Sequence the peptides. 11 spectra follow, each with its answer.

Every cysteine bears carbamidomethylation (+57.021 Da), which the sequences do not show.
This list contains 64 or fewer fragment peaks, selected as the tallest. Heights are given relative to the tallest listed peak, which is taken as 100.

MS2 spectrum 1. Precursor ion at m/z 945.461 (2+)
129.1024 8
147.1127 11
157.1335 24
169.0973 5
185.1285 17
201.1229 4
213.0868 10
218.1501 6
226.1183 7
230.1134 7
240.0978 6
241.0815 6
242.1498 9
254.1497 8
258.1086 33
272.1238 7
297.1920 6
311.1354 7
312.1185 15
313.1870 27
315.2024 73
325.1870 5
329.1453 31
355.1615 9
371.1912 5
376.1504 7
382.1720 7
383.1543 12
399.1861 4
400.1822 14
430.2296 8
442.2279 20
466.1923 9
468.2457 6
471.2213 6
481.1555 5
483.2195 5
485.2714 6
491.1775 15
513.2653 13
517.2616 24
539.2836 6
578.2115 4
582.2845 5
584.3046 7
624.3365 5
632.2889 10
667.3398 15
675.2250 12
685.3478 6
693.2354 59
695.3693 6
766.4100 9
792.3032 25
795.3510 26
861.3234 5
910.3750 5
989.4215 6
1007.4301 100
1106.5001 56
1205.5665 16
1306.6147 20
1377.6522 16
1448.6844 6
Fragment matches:
* 147.11 = y1 +K
* 218.15 = y2 +A
* 315.20 = y3 +P
* 430.23 = y4 +D
* 517.26 = y5 +S
* 632.29 = y6 +D
* 795.35 = y7 +Y
* 910.38 = y8 +D
* 1007.43 = y9 +P
* 1106.50 = y10 +V
* 1205.57 = y11 +V
* 1306.61 = y12 +T
* 1377.65 = y13 +A
* 1448.68 = y14 +A
* 185.13 = b2 +AI
* 313.19 = b3 +Q
* 442.23 = b4 +E
* 513.27 = b5 +A
* 584.30 = b6 +A
* 685.35 = b7 +T
* 129.10 = y1-H2O
* 201.12 = y2-NH3
* 297.19 = y3-H2O
* 989.42 = y9-H2O
* 667.34 = b7-H2O
* 766.41 = b8-H2O
* 157.13 = a2
* 485.27 = a5
* 169.10 = PA internal
* 213.09 = PD internal
* 230.11 = QE-CO internal
* 240.10 = QE-H2O internal
* 242.15 = IQ internal
* 258.11 = QE internal
* 272.12 = EAA internal
* 311.14 = QEA-H2O internal
* 329.15 = QEA internal
* 371.19 = IQE internal
* 376.15 = PDY internal
* 400.18 = QEAA internal
* 481.16 = DYDS internal
* 491.18 = PDYD internal
* 578.21 = PDYDS internal
* 693.24 = PDYDSD internal
Matches: {"AIQEAATVVPDYDSDPAK": 0.99}

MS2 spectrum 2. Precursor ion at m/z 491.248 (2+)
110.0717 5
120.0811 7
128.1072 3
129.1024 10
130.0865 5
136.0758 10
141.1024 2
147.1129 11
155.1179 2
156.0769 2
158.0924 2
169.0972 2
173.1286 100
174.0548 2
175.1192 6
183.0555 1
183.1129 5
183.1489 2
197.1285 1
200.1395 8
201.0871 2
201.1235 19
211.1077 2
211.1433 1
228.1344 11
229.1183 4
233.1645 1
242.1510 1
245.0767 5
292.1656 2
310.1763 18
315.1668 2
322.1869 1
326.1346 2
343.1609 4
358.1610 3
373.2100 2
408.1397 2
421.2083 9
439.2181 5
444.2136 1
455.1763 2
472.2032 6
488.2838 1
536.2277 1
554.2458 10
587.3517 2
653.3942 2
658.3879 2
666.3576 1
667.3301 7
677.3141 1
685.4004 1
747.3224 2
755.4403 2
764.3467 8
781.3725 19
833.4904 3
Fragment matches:
* 147.11 = y1 +K
* 310.18 = y2 +Y
* 439.22 = y3 +E
* 554.25 = y4 +D
* 667.33 = y5 +L
* 781.37 = y6 +N
* 201.12 = b2 +SL
* 315.17 = b3 +N
* 129.10 = y1-H2O
* 130.09 = y1-NH3
* 292.17 = y2-H2O
* 421.21 = y3-H2O
* 764.35 = y6-NH3
* 183.11 = b2-H2O
* 173.13 = a2
* 200.14 = LN-CO internal
* 228.13 = LN internal
* 229.12 = LD internal
* 245.08 = DE internal
* 343.16 = NLD internal
* 358.16 = LDE internal
* 408.14 = DEY internal
* 472.20 = NLDE internal
* 136.08 = Imm-Y
Matches: {"SLNLDEYK": 0.99}

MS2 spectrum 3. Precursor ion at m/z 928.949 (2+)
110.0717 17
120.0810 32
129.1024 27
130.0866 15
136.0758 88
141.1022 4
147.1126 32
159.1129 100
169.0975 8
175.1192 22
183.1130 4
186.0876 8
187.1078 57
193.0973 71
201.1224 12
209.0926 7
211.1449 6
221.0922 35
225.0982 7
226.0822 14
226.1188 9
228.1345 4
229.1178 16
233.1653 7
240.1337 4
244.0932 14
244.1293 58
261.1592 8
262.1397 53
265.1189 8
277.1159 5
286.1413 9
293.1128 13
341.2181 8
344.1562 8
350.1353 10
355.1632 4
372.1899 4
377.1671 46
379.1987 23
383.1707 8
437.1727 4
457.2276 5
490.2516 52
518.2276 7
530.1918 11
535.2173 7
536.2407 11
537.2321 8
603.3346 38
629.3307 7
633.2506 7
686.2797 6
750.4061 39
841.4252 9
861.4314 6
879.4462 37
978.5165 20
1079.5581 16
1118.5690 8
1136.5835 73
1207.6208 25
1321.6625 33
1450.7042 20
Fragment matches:
* 147.11 = y1 +K
* 262.14 = y2 +D
* 377.17 = y3 +D
* 490.25 = y4 +L
* 603.33 = y5 +L
* 750.41 = y6 +F
* 879.45 = y7 +E
* 978.52 = y8 +V
* 1079.56 = y9 +T
* 1136.58 = y10 +G
* 1207.62 = y11 +A
* 1321.66 = y12 +N
* 1450.70 = y13 +E
* 187.11 = b2 +SV
* 244.13 = b3 +G
* 536.24 = b5 +YE
* 129.10 = y1-H2O
* 130.09 = y1-NH3
* 861.43 = y7-H2O
* 1118.57 = y10-H2O
* 169.10 = b2-H2O
* 226.12 = b3-H2O
* 518.23 = b5-H2O
* 633.25 = b6-NH3
* 159.11 = a2
* 183.11 = TV-H2O internal
* 186.09 = NA internal
* 193.10 = GY-CO internal
* 201.12 = TV internal
* 221.09 = GY internal
* 226.08 = EN-H2O internal
* 229.12 = VE internal
* 233.17 = FL-CO internal
* 244.09 = EN internal
* 261.16 = FL internal
* 265.12 = YE-CO internal
* 277.12 = EF internal
* 293.11 = YE internal
* 344.16 = NAGT internal
* 350.14 = GYE internal
* 457.23 = LLDD internal
* 120.08 = Imm-F
* 136.08 = Imm-Y
Matches: {"SVGYENAGTVEFLLDDK": 0.99}

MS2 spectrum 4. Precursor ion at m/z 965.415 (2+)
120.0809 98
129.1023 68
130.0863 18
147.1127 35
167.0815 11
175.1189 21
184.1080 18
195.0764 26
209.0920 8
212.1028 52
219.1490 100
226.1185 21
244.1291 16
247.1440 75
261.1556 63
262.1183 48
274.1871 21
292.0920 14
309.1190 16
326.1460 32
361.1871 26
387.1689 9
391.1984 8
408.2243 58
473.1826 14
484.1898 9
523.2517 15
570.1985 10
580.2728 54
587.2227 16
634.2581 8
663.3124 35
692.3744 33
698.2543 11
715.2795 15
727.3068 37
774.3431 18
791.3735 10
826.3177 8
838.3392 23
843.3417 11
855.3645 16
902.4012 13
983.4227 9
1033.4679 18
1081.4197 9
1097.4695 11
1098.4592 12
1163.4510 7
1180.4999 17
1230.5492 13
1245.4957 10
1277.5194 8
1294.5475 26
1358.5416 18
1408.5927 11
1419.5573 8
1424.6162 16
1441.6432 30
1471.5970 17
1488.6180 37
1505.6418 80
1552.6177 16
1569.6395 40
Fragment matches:
* 147.11 = y1 +K
* 261.16 = y2 +N
* 408.22 = y3 +F
* 523.25 = y4 +D
* 580.27 = y5 +G
* 727.31 = y6 +M[+15.9949]
* 855.36 = y7 +Q
* 983.42 = y8 +Q
* 1097.47 = y9 +N
* 1358.54 = y11 +NM[+15.9949]
* 1569.64 = y13 +PN
* 247.14 = b2 +VF
* 361.19 = b3 +N
* 129.10 = y1-H2O
* 130.09 = y1-NH3
* 244.13 = y2-NH3
* 391.20 = y3-NH3
* 663.31 = y6-CH4SO
* 791.37 = y7-CH4SO
* 838.34 = y7-NH3
* 1033.47 = y9-CH4SO
* 1180.50 = y10-CH4SO
* 1294.55 = y11-CH4SO
* 1408.59 = y12-CH4SO
* 1505.64 = y13-CH4SO
* 1552.62 = y13-NH3
* 219.15 = a2
* 184.11 = NP-CO internal
* 212.10 = NP internal
* 262.12 = FN internal
* 326.15 = NPN internal
* 473.18 = PNNM[+15.9949] internal
* 587.22 = PNNM[+15.9949]N internal
* 715.28 = PNNM[+15.9949]NQ internal
* 120.08 = Imm-F
Matches: {"VFNPNNM[+15.9949]NQQM[+15.9949]GDFNK": 0.99}

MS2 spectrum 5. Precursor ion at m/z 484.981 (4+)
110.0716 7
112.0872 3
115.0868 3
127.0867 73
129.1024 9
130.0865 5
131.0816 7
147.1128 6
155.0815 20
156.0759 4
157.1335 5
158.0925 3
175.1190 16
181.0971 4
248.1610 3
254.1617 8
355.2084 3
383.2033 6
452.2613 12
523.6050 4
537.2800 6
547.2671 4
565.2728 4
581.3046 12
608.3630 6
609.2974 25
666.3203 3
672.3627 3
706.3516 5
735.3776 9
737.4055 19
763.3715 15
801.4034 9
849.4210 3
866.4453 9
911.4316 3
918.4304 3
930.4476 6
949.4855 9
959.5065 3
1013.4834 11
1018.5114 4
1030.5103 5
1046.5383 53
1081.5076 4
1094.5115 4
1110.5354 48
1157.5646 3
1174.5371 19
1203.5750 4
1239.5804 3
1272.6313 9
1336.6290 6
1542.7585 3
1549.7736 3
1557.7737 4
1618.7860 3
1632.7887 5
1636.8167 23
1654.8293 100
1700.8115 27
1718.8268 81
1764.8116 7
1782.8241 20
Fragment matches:
* 175.12 = y1 +R
* 672.36 = y5
* 801.40 = y6 +E
* 930.45 = y7 +E
* 1174.54 = y9 +PM[+15.9949]
* 1782.82 = y14
* 155.08 = b2 +GP
* 537.28 = b5 +PRE
* 763.37 = b7 +PE
* 158.09 = y1-NH3
* 355.21 = y3-CH4SO
* 452.26 = y4-CH4SO
* 608.36 = y5-CH4SO
* 737.41 = y6-CH4SO
* 866.45 = y7-CH4SO
* 1013.48 = y8-CH4SO
* 1110.54 = y9-CH4SO
* 1239.58 = y10-CH4SO
* 1336.63 = y11-CH4SO
* 1718.83 = y14-CH4SO
* 1764.81 = y14-H2O
* 127.09 = a2
* 735.38 = a7
* 383.20 = PRE internal
* 609.30 = PREPE internal
* 706.35 = PPREPE internal
* 112.09 = Imm-R-NH3
Matches: {"GPPREPEPM[+15.9949]EERPPM[+15.9949]R": 0.90}

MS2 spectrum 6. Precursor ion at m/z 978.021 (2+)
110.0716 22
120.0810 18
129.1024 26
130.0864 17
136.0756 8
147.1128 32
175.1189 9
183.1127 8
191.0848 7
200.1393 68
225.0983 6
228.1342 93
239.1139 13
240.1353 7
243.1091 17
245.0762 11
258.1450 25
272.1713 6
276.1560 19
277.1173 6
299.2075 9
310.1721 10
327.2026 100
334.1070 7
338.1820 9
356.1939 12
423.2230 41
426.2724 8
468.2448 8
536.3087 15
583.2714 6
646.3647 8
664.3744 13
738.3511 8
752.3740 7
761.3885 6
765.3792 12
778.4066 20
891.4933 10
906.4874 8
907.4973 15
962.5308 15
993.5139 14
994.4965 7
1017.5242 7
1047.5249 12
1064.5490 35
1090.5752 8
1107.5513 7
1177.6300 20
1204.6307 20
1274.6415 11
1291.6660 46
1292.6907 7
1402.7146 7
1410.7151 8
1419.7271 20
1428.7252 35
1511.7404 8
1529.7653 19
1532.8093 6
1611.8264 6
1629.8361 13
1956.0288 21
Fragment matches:
* 147.11 = y1 +K
* 276.16 = y2 +E
* 423.22 = y3 +F
* 536.31 = y4 +L
* 778.41 = y6 +NQ
* 891.49 = y7 +L
* 962.53 = y8 +A
* 1090.58 = y9 +Q
* 1204.63 = y10 +N
* 1428.73 = y12 +HS
* 1529.77 = y13 +T
* 765.38 = y13²⁺
* 228.13 = b2 +NL
* 327.20 = b3 +V
* 426.27 = b4 +V
* 664.37 = b6 +TH
* 993.51 = b9 +SNQ
* 1064.55 = b10 +A
* 1177.63 = b11 +L
* 1291.67 = b12 +N
* 1419.73 = b13 +Q
* 1532.81 = b14 +L
* 129.10 = y1-H2O
* 130.09 = y1-NH3
* 258.15 = y2-H2O
* 761.39 = y6-NH3
* 1410.72 = y12-H2O
* 1511.74 = y13-H2O
* 1611.83 = y14-NH3
* 310.17 = b3-NH3
* 646.36 = b6-H2O
* 1047.52 = b10-NH3
* 1274.64 = b12-NH3
* 1402.71 = b13-NH3
* 200.14 = a2
* 299.21 = a3
* 225.10 = HS internal
* 239.11 = TH internal
* 243.11 = NQ internal
* 277.12 = FE internal
* 338.18 = VTH internal
* 356.19 = LNQ internal
* 110.07 = Imm-H
* 120.08 = Imm-F
Matches: {"NLVVTHSNQALNQLFEK": 0.99}

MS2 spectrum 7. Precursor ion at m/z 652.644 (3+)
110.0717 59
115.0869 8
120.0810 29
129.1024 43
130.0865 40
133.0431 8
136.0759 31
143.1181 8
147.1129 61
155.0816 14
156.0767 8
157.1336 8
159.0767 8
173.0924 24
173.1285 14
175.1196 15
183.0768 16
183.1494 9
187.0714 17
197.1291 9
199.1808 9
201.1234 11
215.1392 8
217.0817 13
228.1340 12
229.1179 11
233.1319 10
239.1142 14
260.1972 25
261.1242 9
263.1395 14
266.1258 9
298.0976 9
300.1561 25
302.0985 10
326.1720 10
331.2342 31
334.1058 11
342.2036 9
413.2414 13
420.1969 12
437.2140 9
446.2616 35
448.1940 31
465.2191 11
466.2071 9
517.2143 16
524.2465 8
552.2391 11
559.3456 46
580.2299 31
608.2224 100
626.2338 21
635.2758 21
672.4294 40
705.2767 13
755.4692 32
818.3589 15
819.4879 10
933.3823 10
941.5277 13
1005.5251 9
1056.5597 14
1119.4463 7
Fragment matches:
* 147.11 = y1 +K
* 260.20 = y2 +L
* 331.23 = y3 +A
* 446.26 = y4 +D
* 559.35 = y5 +L
* 672.43 = y6 +L
* 1005.53 = y9 +GEM[+15.9949]
* 466.21 = b5
* 626.23 = b6 +C
* 129.10 = y1-H2O
* 130.09 = y1-NH3
* 755.47 = y7-CH4SO
* 941.53 = y9-CH4SO
* 1056.56 = y10-CH4SO
* 183.08 = b2-H2O
* 448.19 = b5-H2O
* 608.22 = b6-H2O
* 705.28 = b7-H2O
* 818.36 = b8-H2O
* 933.38 = b9-H2O
* 1119.45 = b11-H2O
* 173.09 = a2
* 159.08 = GE-CO internal
* 187.07 = GE internal
* 201.12 = LD-CO internal
* 229.12 = LD internal
* 266.13 = GAH internal
* 298.10 = HC internal
* 300.16 = LDA internal
* 302.10 = DGE internal
* 326.17 = PLD internal
* 334.11 = GEM[+15.9949] internal
* 342.20 = LLD internal
* 413.24 = LLDA internal
* 110.07 = Imm-H
* 133.04 = Imm-C(cam)
Matches: {"EAGAHCPLDGEM[+15.9949]LLDALK": 0.99}

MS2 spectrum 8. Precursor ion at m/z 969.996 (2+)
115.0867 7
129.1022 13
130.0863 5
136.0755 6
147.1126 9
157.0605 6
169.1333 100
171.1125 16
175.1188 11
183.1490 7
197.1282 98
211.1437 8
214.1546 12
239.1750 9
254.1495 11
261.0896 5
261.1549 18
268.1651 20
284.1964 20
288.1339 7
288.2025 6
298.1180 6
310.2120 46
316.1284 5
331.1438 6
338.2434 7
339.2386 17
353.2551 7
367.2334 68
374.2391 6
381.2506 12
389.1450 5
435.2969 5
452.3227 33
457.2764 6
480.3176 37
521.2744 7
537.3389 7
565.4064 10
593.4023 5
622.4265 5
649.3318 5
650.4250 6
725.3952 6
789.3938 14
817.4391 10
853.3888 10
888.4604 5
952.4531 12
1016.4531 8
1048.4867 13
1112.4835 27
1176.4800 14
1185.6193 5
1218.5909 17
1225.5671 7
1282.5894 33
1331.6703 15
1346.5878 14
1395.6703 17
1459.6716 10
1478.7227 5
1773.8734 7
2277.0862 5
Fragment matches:
* 147.11 = y1 +K
* 261.15 = y2 +N
* 374.24 = y3 +L
* 521.27 = y4 +M[+15.9949]
* 649.33 = y5 +Q
* 853.39 = y7 +GM[+15.9949]
* 1016.45 = y8 +Y
* 1176.48 = y9 +C
* 1346.59 = y11 +GI
* 1459.67 = y12 +L
* 171.11 = b2 +IG
* 284.20 = b3 +L
* 381.25 = b4 +P
* 480.32 = b5 +V
* 593.40 = b6 +L
* 650.43 = b7 +G
* 129.10 = y1-H2O
* 130.09 = y1-NH3
* 457.28 = y4-CH4SO
* 789.39 = y7-CH4SO
* 952.45 = y8-CH4SO
* 1112.48 = y9-CH4SO
* 1225.57 = y10-CH4SO
* 1282.59 = y11-CH4SO
* 1395.67 = y12-CH4SO
* 353.26 = a4
* 452.32 = a5
* 565.41 = a6
* 622.43 = a7
* 268.17 = GLP internal
* 310.21 = LPV internal
* 331.14 = GIC internal
* 367.23 = GLPV internal
* 136.08 = Imm-Y
Matches: {"IGLPVLGICYGM[+15.9949]QM[+15.9949]LNK": 0.99}

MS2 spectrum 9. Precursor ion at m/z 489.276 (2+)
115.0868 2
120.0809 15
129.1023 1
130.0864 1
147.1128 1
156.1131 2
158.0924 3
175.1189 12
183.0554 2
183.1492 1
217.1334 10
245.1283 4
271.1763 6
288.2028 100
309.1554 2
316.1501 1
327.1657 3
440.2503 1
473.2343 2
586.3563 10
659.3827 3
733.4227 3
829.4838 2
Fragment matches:
* 147.11 = y1 +K
* 586.36 = y5
* 733.42 = y6 +F
* 245.13 = b2 +FP
* 129.10 = y1-H2O
* 130.09 = y1-NH3
* 217.13 = a2
* 309.16 = PTQ-H2O internal
* 327.17 = PTQ internal
* 440.25 = PTQI internal
* 120.08 = Imm-F
Matches: {"FPFPTQIK": 0.90}

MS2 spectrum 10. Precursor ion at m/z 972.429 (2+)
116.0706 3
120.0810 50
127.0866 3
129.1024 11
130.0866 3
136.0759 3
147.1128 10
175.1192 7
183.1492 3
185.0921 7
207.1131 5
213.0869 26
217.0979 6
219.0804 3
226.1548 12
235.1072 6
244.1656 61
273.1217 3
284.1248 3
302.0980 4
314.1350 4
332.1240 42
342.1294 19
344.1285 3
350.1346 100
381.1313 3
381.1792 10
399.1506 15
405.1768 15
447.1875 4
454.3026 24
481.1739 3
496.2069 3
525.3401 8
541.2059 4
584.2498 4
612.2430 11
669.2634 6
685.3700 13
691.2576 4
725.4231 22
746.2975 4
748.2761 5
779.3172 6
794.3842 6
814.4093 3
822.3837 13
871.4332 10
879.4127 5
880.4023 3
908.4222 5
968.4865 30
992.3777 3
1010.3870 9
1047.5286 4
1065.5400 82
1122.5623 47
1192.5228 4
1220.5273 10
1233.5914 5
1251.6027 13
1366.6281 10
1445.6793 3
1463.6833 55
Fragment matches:
* 147.11 = y1 +K
* 244.17 = y2 +P
* 454.30 = y4 +PL
* 525.34 = y5 +A
* 685.37 = y6 +C
* 814.41 = y7 +E
* 871.43 = y8 +G
* 968.49 = y9 +P
* 1065.54 = y10 +P
* 1122.56 = y11 +G
* 1251.60 = y12 +E
* 1366.63 = y13 +D
* 1463.68 = y14 +P
* 235.11 = b2 +FS
* 350.13 = b3 +D
* 481.17 = b4 +M
* 129.10 = y1-H2O
* 130.09 = y1-NH3
* 226.15 = y2-H2O
* 1047.53 = y10-H2O
* 1233.59 = y12-H2O
* 1445.68 = y14-H2O
* 217.10 = b2-H2O
* 332.12 = b3-H2O
* 207.11 = a2
* 185.09 = PD-CO internal
* 213.09 = PD internal
* 284.12 = EGP internal
* 302.10 = DEG internal
* 342.13 = PDE internal
* 344.13 = DMP internal
* 381.18 = EGPP internal
* 399.15 = PDEG internal
* 496.21 = PDEGP internal
* 541.21 = PPGEC internal
* 612.24 = PPGECA internal
* 120.08 = Imm-F
Matches: {"FSDMPDEGPPGECAPLPK": 0.99}

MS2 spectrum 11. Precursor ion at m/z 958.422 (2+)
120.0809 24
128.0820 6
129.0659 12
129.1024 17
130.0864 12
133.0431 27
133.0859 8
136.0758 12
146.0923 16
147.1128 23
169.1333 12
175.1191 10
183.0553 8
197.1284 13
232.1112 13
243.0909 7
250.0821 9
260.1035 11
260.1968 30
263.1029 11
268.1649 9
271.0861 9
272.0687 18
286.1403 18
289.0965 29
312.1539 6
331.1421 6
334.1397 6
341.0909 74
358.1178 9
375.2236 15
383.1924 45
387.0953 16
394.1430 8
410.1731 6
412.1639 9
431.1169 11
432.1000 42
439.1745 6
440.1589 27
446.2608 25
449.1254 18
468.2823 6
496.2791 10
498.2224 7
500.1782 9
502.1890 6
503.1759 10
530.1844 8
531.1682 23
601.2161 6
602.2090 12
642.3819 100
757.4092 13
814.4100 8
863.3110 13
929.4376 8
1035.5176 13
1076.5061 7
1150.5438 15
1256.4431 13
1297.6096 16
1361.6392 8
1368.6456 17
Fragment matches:
* 147.11 = y1 +K
* 260.20 = y2 +L
* 375.22 = y3 +D
* 446.26 = y4 +A
* 642.38 = y6 +PV
* 757.41 = y7 +D
* 1035.52 = y9 +FM
* 1150.54 = y10 +D
* 1297.61 = y11 +F
* 1368.65 = y12 +A
* 289.10 = b2 +QC
* 449.13 = b3 +C
* 129.10 = y1-H2O
* 130.09 = y1-NH3
* 271.09 = b2-H2O
* 272.07 = b2-NH3
* 431.12 = b3-H2O
* 432.10 = b3-NH3
* 530.18 = b4-H2O
* 531.17 = b4-NH3
* 601.22 = b5-H2O
* 602.21 = b5-NH3
* 863.31 = b7-H2O
* 1256.44 = b10-H2O
* 169.13 = PV-CO internal
* 197.13 = PV internal
* 263.10 = FD internal
* 268.16 = PVA internal
* 286.14 = VAD internal
* 312.15 = DPV internal
* 331.14 = CVA internal
* 334.14 = AFD internal
* 383.19 = DPVA internal
* 394.14 = DFM internal
* 410.17 = FDF internal
* 496.28 = PVADL internal
* 120.08 = Imm-F
* 133.04 = Imm-C(cam)
Matches: {"QCCVAFDFMDPVADLK": 0.99}

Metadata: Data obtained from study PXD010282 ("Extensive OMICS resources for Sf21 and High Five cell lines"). Species in the dataset: Spodoptera frugiperda and Trichoplusia ni. The proteins underwent trypsin digestion. Peaks come from MaxQuant's processed lists, in which most multiply charged fragments are given as 1+.